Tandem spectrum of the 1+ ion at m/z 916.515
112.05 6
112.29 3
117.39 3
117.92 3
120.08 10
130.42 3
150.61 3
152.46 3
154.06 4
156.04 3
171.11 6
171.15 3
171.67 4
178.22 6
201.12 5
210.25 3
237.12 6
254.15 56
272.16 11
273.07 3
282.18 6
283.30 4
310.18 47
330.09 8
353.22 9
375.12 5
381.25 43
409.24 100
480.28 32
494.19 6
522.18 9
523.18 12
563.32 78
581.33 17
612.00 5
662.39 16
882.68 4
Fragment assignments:
mz,ion
237.12,y2
310.18,b3
409.24,b4
480.28,b5
581.33,b6
563.32,b6-H2O
662.39,b7-H2O
282.18,a3
381.25,a4
171.11,internal VA
201.12,internal TV
254.15,internal VAT-H2O
272.16,internal VAT
120.08,imm(F)
Potential peptides:
#1 [Gln->pyro-Glu]-QVVVATVAF (very strong, 99%)
Monoisotopic mass: 915.5066 Da
Intensity explained: 80%
Backbone bonds with an ion: 5 of 8
Organism: Homo sapiens
Precursor neutral mass: 915.508 Da
Residues the ladder does not order: Q1-V3, A8-F9

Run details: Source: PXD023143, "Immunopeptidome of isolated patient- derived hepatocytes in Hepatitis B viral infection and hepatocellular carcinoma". Species: Homo sapiens. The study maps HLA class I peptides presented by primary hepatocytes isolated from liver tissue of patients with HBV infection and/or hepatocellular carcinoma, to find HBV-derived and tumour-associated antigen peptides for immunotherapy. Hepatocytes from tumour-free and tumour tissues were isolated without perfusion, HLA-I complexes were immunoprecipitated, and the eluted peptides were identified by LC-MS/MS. Sample details: extract: HLA-I bound peptides (immunoprecipitation). The analysis was done without digesting the sample with a protease. Spectra were recorded on Orbitrap Fusion Lumos using HCD fragmentation.